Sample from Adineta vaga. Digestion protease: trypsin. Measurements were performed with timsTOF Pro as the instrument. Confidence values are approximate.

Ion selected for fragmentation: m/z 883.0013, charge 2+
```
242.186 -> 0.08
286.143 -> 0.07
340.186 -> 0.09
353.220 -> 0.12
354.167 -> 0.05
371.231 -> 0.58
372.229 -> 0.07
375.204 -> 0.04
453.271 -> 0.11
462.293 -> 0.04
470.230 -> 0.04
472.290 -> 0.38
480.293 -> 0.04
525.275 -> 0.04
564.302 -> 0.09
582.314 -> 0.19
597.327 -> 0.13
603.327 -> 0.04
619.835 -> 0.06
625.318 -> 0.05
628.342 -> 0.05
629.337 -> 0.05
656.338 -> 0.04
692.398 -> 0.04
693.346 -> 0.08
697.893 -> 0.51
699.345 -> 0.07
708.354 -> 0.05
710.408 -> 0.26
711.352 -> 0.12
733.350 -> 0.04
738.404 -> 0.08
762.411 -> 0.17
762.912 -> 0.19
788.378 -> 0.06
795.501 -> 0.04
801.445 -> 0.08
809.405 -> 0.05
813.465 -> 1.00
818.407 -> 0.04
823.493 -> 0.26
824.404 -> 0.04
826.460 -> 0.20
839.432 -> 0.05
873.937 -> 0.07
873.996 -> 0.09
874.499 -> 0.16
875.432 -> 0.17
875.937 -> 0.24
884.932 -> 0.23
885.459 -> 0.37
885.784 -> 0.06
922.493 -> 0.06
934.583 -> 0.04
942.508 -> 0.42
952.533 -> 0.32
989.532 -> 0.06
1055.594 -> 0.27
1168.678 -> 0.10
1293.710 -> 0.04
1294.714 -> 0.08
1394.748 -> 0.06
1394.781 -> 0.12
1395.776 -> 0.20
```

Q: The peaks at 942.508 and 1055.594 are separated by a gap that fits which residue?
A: Measured gap 113.086 versus residue mass 113.084: a match to leucine or isoleucine (L/I).

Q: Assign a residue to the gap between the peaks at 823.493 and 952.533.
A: For a gap of 129.040, the match is glutamate (E), with residue mass 129.043.

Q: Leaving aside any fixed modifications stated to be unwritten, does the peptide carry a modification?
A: Modifications to report: none.

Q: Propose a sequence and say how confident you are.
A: LKEPELLEPLMPSIR
ID confidence: firm

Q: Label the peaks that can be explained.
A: 242.186 = b2; 340.186 = internal-PEL; 353.220 = b3-H2O; 371.231 = b3; 453.271 = internal-PELL; 472.290 = y4; 582.314 = internal-PELLE; 597.327 = b5; 603.327 = y5; 692.398 = b6-H2O; 697.893 = y12^2; 710.408 = b6; 762.411 = y13^2; 762.912 = y13^2 isotope; 795.501 = a7; 813.465 = y7; 823.493 = b7; 826.460 = y14^2; 873.996 = precursor-H2O^2; 874.499 = precursor-H2O^2 isotope; 942.508 = y8; 952.533 = b8; 1055.594 = y9; 1168.678 = y10; 1293.710 = b11; 1394.781 = y12; 1395.776 = y12 isotope